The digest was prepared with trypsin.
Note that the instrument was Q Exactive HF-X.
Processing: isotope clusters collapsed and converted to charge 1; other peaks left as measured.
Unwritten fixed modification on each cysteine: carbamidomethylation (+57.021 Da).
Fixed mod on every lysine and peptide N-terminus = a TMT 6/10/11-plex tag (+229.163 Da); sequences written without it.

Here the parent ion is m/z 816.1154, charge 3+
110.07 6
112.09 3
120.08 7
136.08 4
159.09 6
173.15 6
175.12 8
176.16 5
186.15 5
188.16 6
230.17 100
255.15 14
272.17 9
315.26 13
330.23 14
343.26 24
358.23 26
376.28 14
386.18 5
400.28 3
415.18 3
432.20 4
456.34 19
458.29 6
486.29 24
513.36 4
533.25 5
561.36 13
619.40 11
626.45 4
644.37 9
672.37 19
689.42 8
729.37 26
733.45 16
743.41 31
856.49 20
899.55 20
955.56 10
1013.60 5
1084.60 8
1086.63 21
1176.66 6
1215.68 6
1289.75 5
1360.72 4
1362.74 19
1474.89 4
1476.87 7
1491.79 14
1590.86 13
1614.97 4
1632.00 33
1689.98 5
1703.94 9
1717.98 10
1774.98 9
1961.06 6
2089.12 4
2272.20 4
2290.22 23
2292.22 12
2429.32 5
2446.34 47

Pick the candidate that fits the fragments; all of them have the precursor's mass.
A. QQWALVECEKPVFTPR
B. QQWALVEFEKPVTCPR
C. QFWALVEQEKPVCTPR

QQWALVEFEKPVTCPR, choice B. Matching b and y ions: 17 for A, 23 for B and 12 for C.

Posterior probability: 0.99
Interpreted peaks: y1 175.12 | y2 272.17 | y3 432.20 | y4 533.25 | y6 729.37 | y7 1086.63 | y8 1215.68 | y9 1362.74 | y10 1491.79 | y11 1590.86 | y12 1703.94 | y13 1774.98 | y14 1961.06 | y15 2089.12 | b1 358.23 | b2 486.29 | b3 672.37 | b4 743.41 | b5 856.49 | b6 955.56 | b7 1084.60 | b9 1360.72 | b10 1717.98 | y2-NH3 255.15 | y3-NH3 415.18 | a1 330.23 | a2 458.29 | a3 644.37 | a10 1689.98 | parent 2446.34 | int QWA 386.18 | immonium R-NH3 112.09 | immonium F 120.08 | immonium W 159.09 | tag ion 230.17